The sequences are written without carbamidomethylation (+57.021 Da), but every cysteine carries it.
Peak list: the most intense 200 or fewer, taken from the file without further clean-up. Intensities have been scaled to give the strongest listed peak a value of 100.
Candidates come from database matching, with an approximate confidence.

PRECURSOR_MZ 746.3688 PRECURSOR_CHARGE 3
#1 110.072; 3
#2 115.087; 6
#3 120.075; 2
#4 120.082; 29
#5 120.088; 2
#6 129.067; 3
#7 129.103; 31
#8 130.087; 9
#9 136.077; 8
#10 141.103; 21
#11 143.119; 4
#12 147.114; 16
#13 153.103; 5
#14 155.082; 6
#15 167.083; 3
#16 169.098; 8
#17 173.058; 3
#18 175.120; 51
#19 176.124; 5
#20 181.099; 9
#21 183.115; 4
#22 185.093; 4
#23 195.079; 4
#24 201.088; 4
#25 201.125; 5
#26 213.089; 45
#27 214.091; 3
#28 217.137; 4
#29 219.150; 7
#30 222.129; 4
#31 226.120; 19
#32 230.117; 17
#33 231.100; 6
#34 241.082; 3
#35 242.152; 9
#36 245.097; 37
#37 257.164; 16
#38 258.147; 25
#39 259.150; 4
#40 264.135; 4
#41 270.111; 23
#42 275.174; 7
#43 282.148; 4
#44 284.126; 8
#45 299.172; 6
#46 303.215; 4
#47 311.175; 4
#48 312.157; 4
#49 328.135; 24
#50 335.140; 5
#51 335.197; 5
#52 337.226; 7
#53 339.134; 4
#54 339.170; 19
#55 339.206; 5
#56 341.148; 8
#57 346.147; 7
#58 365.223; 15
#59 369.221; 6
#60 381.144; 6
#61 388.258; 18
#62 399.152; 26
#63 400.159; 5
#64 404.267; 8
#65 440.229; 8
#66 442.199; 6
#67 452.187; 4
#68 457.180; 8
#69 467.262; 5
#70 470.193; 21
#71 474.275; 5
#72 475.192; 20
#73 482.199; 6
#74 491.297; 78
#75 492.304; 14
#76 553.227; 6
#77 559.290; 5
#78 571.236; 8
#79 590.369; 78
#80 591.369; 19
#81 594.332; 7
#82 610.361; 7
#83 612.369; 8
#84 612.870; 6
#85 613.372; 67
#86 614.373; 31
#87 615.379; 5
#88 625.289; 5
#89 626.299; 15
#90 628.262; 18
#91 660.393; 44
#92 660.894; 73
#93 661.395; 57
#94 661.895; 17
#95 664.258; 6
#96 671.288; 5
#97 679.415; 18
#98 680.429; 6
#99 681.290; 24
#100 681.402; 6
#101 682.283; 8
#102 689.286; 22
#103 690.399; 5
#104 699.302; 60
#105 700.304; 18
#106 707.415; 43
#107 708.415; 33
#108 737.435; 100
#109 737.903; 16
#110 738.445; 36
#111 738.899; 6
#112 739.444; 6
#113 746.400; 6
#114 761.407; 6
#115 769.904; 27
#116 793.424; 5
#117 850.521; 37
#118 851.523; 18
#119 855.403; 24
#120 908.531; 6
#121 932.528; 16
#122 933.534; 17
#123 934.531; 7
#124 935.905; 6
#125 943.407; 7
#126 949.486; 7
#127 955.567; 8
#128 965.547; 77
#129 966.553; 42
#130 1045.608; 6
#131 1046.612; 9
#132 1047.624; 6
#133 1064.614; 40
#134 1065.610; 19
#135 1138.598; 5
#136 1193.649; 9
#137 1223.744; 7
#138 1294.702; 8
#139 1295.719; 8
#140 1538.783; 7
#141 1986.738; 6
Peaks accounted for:
m/z 737.435: y6
m/z 590.369: y5
m/z 491.297: y4
m/z 965.547: y8
m/z 699.302: b7
m/z 175.120: y1
m/z 213.089: internal PD
m/z 966.553: y8 13C
m/z 1064.614: y9
m/z 850.521: y7
m/z 245.097: internal PM[Oxidation]
m/z 120.082: imm. F
m/z 769.904: y13^2+
m/z 399.152: internal PDGE
m/z 681.290: b7-18
m/z 328.135: internal PM[Oxidation]T-18
m/z 270.111: internal PDG
m/z 689.286: internal PM[Oxidation]TEVD
m/z 470.193: b5
m/z 141.103: a2
m/z 475.192: internal PM[Oxidation]TE
m/z 226.120: internal QP
m/z 591.369: y5 13C
m/z 1065.610: y9 13C
m/z 851.523: y7 13C
m/z 628.262: internal PDGETQ
m/z 700.304: b7 13C
m/z 230.117: internal TQ
m/z 737.903: y13-64^2+
m/z 492.304: y4 13C
m/z 1193.649: y10
m/z 1046.612: y9-18
m/z 571.236: b6
m/z 1294.702: y11
m/z 341.148: b4
m/z 284.126: b3
m/z 169.098: b2
m/z 404.267: y3
m/z 346.147: internal PM[Oxidation]T
m/z 1538.783: y13
m/z 442.199: a5
m/z 231.100: internal ET
m/z 1047.624: y9-18 13C
m/z 553.227: b6-18
m/z 369.221: y6^2+
m/z 400.159: internal PDGE 13C
m/z 474.275: y4-17
m/z 176.124: y1 13C
m/z 303.215: y2
m/z 185.093: internal PD-28
m/z 452.187: b5-18
m/z 214.091: internal PD 13C
m/z 173.058: internal DG
First choice: APDGETQPM[Oxidation]TEVDLFVSTKR (high, 99%)
Modified residues: oxidation on M9 | Formula: C95H153N25O35S | Mass error: +7.3 ppm | Cleavages seen: 17 of 19 | Protein: Amyloid-beta A4 precursor protein-binding family A member 3 (APBA3, O96018) | Species: Homo sapiens | Precursor neutral mass: 2236.085 Da | Order taken from the database: A1-P2, P8-M9

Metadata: The sample analysed here came from Homo sapiens. The protein sample was treated with trypsin for digestion. The fragments were produced by HCD.